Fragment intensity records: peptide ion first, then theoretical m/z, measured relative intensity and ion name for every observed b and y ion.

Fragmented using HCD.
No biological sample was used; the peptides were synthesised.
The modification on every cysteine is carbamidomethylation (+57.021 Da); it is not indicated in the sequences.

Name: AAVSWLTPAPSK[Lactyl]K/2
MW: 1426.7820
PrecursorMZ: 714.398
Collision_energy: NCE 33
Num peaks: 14
143.0815 13 b2
147.1128 18 y1
242.1499 15 b3
329.1819 9 b4
347.2289 11 y2
434.2609 9 y3
515.2612 4 b5
531.3137 95 y4
602.3508 12 y5
699.4036 100 y6
800.4512 68 y7
913.5353 32 y8
1099.6146 20 y9
1186.6466 28 y10

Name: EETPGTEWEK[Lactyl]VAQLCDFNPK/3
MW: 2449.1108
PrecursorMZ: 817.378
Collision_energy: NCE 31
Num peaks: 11
147.1128 26 y1
244.1656 57 y2
259.0925 45 b2
358.2085 100 y3
360.1401 28 b3
505.2769 38 y4
514.2144 26 b5
615.2620 18 b6
620.3038 52 y5
744.3046 37 b7
1059.4265 63 b9

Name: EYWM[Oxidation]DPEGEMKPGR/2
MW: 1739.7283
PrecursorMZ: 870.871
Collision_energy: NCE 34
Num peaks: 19
175.1190 10 y1
232.1404 4 y2
293.1132 8 b2
329.1932 44 y3
457.2881 9 y4
479.1925 6 b3
500.7477 15 y9 2+
558.2611 2 y10 2+
588.3286 13 y5
626.2279 2 b4
631.7788 3 y11 2+
717.3712 2 y6
724.8185 2 y12 2+
774.3927 16 y7
903.4353 6 y8
1000.4880 100 y9
1115.5150 20 y10
1262.5504 8 y11
1448.6296 3 y12

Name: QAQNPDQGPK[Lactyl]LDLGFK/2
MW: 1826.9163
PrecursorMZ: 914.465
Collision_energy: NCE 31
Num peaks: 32
147.1128 41 y1
200.1030 49 b2
294.1812 21 y2
328.1616 64 b3
351.2027 49 y3
442.2045 27 b4
464.2867 64 y4
495.2870 3 y8 2+
523.7977 1 y9 2+
539.2573 2 b5
579.3137 62 y5
587.8270 5 y10 2+
625.3122 3 b11 2+
645.3405 5 y11 2+
654.2842 15 b6
692.3978 31 y6
693.8668 24 y12 2+
739.3677 4 b13 2+
750.8883 8 y13 2+
782.3428 9 b7
839.3642 1 b8
841.4127 1 b15 2+
850.4361 2 y15 2+
989.5666 29 y8
1046.5880 69 y9
1174.6466 16 y10
1249.6172 1 b11
1289.6736 16 y11
1364.6440 1 b12
1386.7263 100 y12
1500.7693 13 y13
1628.8279 1 y14

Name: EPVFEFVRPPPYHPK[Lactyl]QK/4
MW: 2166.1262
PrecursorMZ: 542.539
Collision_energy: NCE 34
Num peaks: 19
147.1128 26 y1
227.1026 21 b2
275.1714 10 y2
286.6738 9 y4 2+
355.2032 12 y5 2+
475.2875 25 y3
522.6245 13 y12 3+
565.6386 14 y13 3+
572.3402 100 y4
582.3140 11 y9 2+
614.6614 33 y14 3+
660.3646 11 y10 2+
709.3992 9 y5
709.8988 9 y11 2+
749.3505 39 b6
783.4330 43 y12 2+
847.9543 46 y13 2+
921.4885 16 y14 2+
1163.6207 12 y9

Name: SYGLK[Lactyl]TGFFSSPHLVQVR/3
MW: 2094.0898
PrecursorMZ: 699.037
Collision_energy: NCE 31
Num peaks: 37
175.1190 39 y1
251.1026 41 b2
274.1874 19 y2
308.1241 100 b3
311.1658 2 b5 2+
376.2323 15 y6 2+
402.2459 24 y3
421.2082 21 b4
424.7587 13 y7 2+
468.2747 10 y8 2+
501.3144 25 y4
511.7907 15 y9 2+
537.2687 1 b9 2+
580.7848 1 b10 2+
585.3250 29 y10 2+
614.3984 19 y5
621.3243 7 b5
624.3008 1 b11 2+
658.8591 10 y11 2+
687.3699 38 y12 2+
737.8937 44 y13 2+
741.3566 1 b13 2+
751.4573 11 y6
837.9517 30 y14 2+
847.4329 2 b15 2+
848.5101 58 y7
894.4938 8 y15 2+
911.4622 3 b16 2+
923.0045 10 y16 2+
926.4618 1 b8
935.5421 32 y8
1022.5742 47 y9
1169.6426 21 y10
1247.5942 1 b11
1316.7109 6 y11
1373.7324 10 y12
1474.7802 8 y13

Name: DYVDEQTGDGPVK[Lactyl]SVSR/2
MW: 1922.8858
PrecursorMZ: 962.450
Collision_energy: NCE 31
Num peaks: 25
175.1190 37 y1
262.1510 37 y2
279.0975 100 b2
361.2194 15 y3
378.1660 22 b3
448.2514 66 y4
493.1929 16 b4
508.7722 1 y9 2+
587.8068 2 y11 2+
622.2355 9 b5
648.3675 46 y5
716.3574 1 y13 2+
747.4359 1 y6
750.2941 5 b6
844.4887 21 y7
851.3417 1 b7
901.5101 64 y8
1016.5371 17 y9
1023.3901 1 b9
1073.5586 69 y10
1174.6062 55 y11
1302.6648 13 y12
1431.7074 5 y13
1546.7344 8 y14
1563.6809 1 b14

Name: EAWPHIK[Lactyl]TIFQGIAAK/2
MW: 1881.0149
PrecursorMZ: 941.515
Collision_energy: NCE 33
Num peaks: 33
147.1128 31 y1
201.0870 11 b2
218.1499 38 y2
289.1870 54 y3
387.1663 8 b3
402.2711 6 y4
459.2926 31 y5
484.2191 5 b4
574.8086 4 b9 2+
587.3511 11 y6
621.2780 18 b5
648.3428 3 b10 2+
699.9088 50 y12 2+
712.3721 4 b11 2+
734.3621 18 b6
734.4196 22 y7
740.8828 18 b12 2+
748.4352 100 y13 2+
841.4749 7 y14 2+
847.5036 14 y8
934.4781 18 b7
948.5513 35 y9
1035.5258 17 b8
1148.6674 60 y10
1261.7515 52 y11
1295.6783 13 b10
1398.8103 25 y12
1423.7368 6 b11
1480.7583 28 b12
1495.8632 36 y13
1593.8424 7 b13
1664.8795 5 b14
1735.9166 4 b15

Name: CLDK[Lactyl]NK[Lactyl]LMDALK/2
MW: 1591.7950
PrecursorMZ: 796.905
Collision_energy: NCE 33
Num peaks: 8
147.1128 100 y1
260.1969 18 y2
331.2340 10 y3
446.2609 20 y4
577.3014 20 y5
690.3855 24 y6
1004.5445 25 y8
1319.6875 26 y10

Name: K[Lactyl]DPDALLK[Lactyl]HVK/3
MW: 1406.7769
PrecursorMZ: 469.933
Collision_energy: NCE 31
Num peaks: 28
147.1128 37 y1
192.1237 1 y3 2+
246.1812 20 y2
264.6187 1 b4 2+
292.1818 9 y4 2+
300.1372 5 b5 2+
316.1503 75 b2
348.7238 15 y5 2+
383.2401 54 y3
405.2658 10 y6 2+
413.2031 4 b3
440.7844 16 y7 2+
498.2979 8 y8 2+
528.2300 20 b4
546.8242 100 y9 2+
581.8088 5 b9 2+
583.3562 78 y4
599.2672 53 b5
604.3377 15 y10 2+
631.3430 1 b10 2+
696.4403 78 y5
712.3512 36 b6
809.5244 22 y6
825.4352 4 b7
880.5615 21 y7
995.5884 18 y8
1025.5514 1 b8
1092.6411 1 y9

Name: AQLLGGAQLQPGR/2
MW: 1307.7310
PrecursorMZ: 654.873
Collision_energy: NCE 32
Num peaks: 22
175.1190 28 y1
200.1030 100 b2
232.1404 2 y2
313.1870 52 b3
329.1932 57 y3
426.2711 4 b4
457.2518 9 y4
483.2926 1 b5
498.7829 2 y10 2+
540.3140 1 b6
555.3250 1 y11 2+
570.3358 14 y5
619.3542 1 y12 2+
698.3944 6 y6
739.4097 1 b8
769.4315 7 y7
826.4530 18 y8
852.4938 1 b9
883.4744 74 y9
980.5524 2 b10
996.5585 40 y10
1109.6426 23 y11

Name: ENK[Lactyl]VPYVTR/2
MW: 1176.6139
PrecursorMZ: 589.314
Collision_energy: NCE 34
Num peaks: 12
175.1190 28 y1
244.0928 2 b2
276.1666 3 y2
318.1792 4 y5 2+
375.2350 13 y3
444.2089 21 b3
502.2584 3 b8 2+
538.2984 4 y4
635.3511 100 y5
734.4196 19 y6
803.3934 1 b6
934.5356 10 y7

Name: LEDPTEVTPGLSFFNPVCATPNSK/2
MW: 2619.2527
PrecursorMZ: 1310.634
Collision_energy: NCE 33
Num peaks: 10
147.1128 35 y1
358.1609 41 b3
445.2405 100 y4
546.2882 37 y5
685.3039 43 b6
777.3560 39 y7
784.3723 39 b7
973.4772 97 y9
1087.5200 32 y10
1735.8472 71 y16

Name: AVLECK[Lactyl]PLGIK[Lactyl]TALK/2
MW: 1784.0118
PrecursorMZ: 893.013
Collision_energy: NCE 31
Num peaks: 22
147.1128 15 y1
171.1128 41 b2
260.1969 8 y2
284.1969 26 b3
331.2340 11 y3
413.2395 16 b4
432.2816 12 y4
506.8237 3 y9 2+
573.2701 1 b5
577.3179 1 b10 2+
606.8817 2 y10 2+
632.3978 21 y5
745.4818 3 y6
802.5033 17 y7
807.9604 1 y13 2+
870.4390 1 b7
915.5873 5 y8
983.5230 1 b8
1012.6401 100 y9
1040.5444 2 b9
1212.7562 14 y10
1454.7924 1 b12